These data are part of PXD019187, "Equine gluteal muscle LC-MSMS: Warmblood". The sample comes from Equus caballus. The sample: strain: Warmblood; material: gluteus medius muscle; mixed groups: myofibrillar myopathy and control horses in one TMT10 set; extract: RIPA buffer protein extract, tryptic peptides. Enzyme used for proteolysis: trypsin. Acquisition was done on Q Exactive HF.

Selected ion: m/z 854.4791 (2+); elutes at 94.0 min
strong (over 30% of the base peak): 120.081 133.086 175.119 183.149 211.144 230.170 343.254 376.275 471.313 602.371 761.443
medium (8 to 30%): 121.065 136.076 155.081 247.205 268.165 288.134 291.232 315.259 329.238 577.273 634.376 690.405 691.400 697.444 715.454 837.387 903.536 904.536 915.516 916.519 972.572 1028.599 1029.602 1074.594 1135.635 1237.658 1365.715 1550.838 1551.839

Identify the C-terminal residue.
Arginine [R].

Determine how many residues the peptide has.
Number of residues: 13.

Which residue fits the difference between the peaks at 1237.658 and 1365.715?
gap=128.057; residue=glutamine (Q); residue mass=128.059

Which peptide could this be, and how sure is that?
[TMT6plex]-LQYGPLAYILGDR, probability 99%

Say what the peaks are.
136.08 immonium Y
175.12 y1
230.17 intact tag
268.17 int GPL
315.26 a1
343.25 b1
471.31 b2
634.38 b3
691.40 b4
972.57 b7
1074.59 y10
1135.64 b8
1237.66 y11
1365.72 y12

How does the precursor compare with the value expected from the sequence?
The calculated value is m/z 854.4852, and the resulting error is -7.1 ppm.